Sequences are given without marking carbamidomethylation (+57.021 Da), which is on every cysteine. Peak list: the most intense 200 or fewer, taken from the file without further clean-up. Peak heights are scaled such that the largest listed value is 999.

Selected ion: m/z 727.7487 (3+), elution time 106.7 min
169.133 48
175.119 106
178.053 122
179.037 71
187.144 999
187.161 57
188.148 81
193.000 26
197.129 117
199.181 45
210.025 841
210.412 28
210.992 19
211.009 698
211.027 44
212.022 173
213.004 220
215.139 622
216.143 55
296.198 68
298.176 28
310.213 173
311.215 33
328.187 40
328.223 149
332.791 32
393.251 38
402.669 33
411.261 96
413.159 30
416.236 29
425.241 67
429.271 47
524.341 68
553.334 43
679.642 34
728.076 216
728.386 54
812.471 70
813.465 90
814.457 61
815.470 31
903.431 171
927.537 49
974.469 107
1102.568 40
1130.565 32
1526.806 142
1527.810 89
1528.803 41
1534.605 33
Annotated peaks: y1 = 175.119; y7 = 903.431; y8 = 974.469; y9 = 1102.568; y13 = 1526.806; b2 = 215.139; b3 = 328.223; b4 = 429.271; b2-H2O = 197.129; b3-H2O = 310.213; b4-H2O = 411.261; b5-H2O = 524.341; a2 = 187.144; int PVV = 296.198; int VVE = 328.187; int PVVE = 425.241; int PVVEK = 553.334; a2 M+1 = 188.148; b2 M+1 = 216.143; b3-H2O M+1 = 311.215; y13 M+1 = 1527.810; y13 M+2 = 1528.803
Candidate: TIITLLPVVEKAPKENMER
How sure: 0.90
Chemical formula: C97H169N25O29S
Monoisotopic mass: 2180.2239 Da
Error: +0.2 ppm
Matched intensity: 51%
Cleavages seen: 8 of 18
Source protein: Mitochondrial RNA binding complex 1 subunit (LtaPh_2119400, A0A640KLW5)
Neutral mass: 2180.224 Da

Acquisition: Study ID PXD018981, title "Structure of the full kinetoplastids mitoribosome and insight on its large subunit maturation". Species listed for the study: Leishmania tarentolae and Trypanosoma cruzi cruzi. Digestion protease: trypsin. Acquisition: HCD on Q Exactive.